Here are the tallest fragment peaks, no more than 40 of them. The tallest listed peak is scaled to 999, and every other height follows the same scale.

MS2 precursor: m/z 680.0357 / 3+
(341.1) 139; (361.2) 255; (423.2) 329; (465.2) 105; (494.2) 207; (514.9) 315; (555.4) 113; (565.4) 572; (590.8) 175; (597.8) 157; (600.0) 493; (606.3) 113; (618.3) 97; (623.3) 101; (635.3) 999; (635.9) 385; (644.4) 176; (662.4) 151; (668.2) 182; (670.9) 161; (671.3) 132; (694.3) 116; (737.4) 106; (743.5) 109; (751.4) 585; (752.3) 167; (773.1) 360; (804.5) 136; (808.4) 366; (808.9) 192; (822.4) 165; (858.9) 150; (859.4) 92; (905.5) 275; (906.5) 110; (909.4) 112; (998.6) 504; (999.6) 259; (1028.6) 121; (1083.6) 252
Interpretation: (tmtpro)-ELPVWVTSAGEAATFR (prob. 0.99)
Modifications: a TMTpro tag on the N-terminus
Precursor mass error: -0.2 ppm
Backbone bonds with an ion: 12 of 15
Protein: Non-ribosomal peptide synthetase (KY5_0910, A0A291Q341)
Location: 173-188
Precursor neutral mass: 2037.085 Da
Stretches of unproven order: E1-P3, F15-R16
Ion assignments: {"635.3": "b9-H2O++", "751.4": "y7", "565.4": "y5", "600.0": "b8-H2O++", "808.4": "b13++", "773.1": "b12++", "423.2": "y3", "514.9": "b6++", "494.2": "y4", "644.4": "b3", "752.3": "y7 isotope", "822.4": "y8", "858.9": "b14++", "1028.6": "b6", "694.3": "y6", "555.4": "y11++", "909.4": "y9", "743.5": "b4", "737.4": "b11++ or y14-H2O++"}

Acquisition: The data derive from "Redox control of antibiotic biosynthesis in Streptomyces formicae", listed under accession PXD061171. The sample is from Streptomyces formicae. The sample: material: whole-cell biomass; medium: SFM agar; time: 5 days growth. The enzyme used for digestion was trypsin. The mass spectrometer used was Orbitrap Eclipse, with CID as the fragmentation method. The fragment scans are low resolution (about ±0.5 m/z).